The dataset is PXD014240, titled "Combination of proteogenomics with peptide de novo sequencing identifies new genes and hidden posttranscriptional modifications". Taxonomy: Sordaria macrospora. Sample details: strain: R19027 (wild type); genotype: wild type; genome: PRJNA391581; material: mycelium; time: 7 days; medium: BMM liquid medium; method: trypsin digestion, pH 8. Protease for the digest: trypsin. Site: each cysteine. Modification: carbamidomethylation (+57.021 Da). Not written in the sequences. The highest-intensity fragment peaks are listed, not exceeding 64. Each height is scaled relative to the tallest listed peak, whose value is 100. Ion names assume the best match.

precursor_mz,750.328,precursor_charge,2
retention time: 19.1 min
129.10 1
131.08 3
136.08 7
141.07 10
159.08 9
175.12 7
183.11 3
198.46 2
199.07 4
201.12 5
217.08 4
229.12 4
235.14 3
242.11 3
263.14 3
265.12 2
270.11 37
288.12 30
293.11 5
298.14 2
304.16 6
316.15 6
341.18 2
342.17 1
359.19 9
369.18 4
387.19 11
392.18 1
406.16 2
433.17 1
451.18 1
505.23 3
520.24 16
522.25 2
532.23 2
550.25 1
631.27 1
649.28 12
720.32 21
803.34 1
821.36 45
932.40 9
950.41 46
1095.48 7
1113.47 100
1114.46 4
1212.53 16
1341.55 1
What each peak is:
m/z 131.08: a2
m/z 136.08: Imm-Y
m/z 141.07: b2-H2O
m/z 159.08: b2
m/z 175.12: y1
m/z 199.07: int(SE-H2O)
m/z 201.12: int(EV-CO)
m/z 217.08: int(SE)
m/z 229.12: int(EV)
m/z 235.14: int(VY-CO)
m/z 263.14: int(VY)
m/z 265.12: int(YE-CO)
m/z 270.11: b3-H2O
m/z 288.12: b3
m/z 293.11: int(YE)
m/z 298.14: int(SEV-H2O)
m/z 304.16: y2
m/z 316.15: int(SEV)
m/z 359.19: a4
m/z 369.18: b4-H2O
m/z 387.19: b4
m/z 392.18: int(EVY)
m/z 520.24: y4
m/z 522.25: a5
m/z 532.23: b5-H2O
m/z 550.25: b5
m/z 631.27: y5-H2O
m/z 649.28: y5
m/z 720.32: y6
m/z 821.36: y7
m/z 932.40: y8-H2O
m/z 950.41: y8
m/z 1113.47: y9
m/z 1212.53: y10
Peptide matches:
1. ASEVYETAESEER (0.99)
Chemical formula: C61H94N16O28
Matched intensity: 93%
From protein: 3-hydroxyisobutyrate dehydrogenase (SMACR_04681, A0A8S8ZUH6)
Residues: 309-321
Taxon: Sordaria macrospora
Measured neutral mass: 1498.641 Da